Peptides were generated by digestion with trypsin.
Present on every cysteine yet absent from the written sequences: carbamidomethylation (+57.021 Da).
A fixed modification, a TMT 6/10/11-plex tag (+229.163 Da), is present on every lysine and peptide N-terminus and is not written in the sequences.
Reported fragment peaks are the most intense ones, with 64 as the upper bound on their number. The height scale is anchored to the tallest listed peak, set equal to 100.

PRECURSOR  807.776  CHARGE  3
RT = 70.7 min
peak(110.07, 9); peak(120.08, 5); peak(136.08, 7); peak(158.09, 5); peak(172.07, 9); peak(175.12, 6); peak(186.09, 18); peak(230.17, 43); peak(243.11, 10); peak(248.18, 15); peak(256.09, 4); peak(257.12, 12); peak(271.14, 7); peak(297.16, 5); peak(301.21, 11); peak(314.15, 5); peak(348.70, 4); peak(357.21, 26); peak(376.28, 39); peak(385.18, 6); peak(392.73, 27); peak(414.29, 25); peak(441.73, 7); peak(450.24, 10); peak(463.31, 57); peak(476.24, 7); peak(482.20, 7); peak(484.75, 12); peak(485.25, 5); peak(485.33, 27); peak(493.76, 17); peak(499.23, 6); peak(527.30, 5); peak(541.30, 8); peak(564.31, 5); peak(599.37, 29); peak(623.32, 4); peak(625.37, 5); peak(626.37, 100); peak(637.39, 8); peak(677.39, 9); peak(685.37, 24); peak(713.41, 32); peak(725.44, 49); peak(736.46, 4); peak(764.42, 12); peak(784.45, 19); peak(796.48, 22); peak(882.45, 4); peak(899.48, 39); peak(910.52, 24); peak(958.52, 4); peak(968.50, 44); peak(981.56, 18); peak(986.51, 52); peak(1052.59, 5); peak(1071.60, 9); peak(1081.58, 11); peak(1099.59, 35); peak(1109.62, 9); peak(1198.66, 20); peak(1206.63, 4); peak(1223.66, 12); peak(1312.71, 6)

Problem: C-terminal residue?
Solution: K, that is, lysine.

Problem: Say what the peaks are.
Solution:
136.08	imm Y
158.09	int AN-CO
172.07	int NG
186.09	int AN
230.17	whole tag
243.11	int NGA
257.12	int AAN
271.14	int VNG
301.21	b1
314.15	int NGAA
376.28	y1
414.29	b2
463.31	y2
485.33	b3
599.37	b4
626.37	y3
713.41	b5
725.44	y4
784.45	b6
796.48	y5
882.45	b7-NH3
899.48	b7
910.52	y6
958.52	a8
968.50	b8-H2O
981.56	y7
986.51	b8
1052.59	y8
1071.60	a9
1081.58	b9-H2O
1099.59	b9
1109.62	y9
1198.66	b10
1206.63	y10-NH3
1223.66	y10
1312.71	b11

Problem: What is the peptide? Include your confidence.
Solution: ALANNADSLVNGAANAVYSK, very high, 99%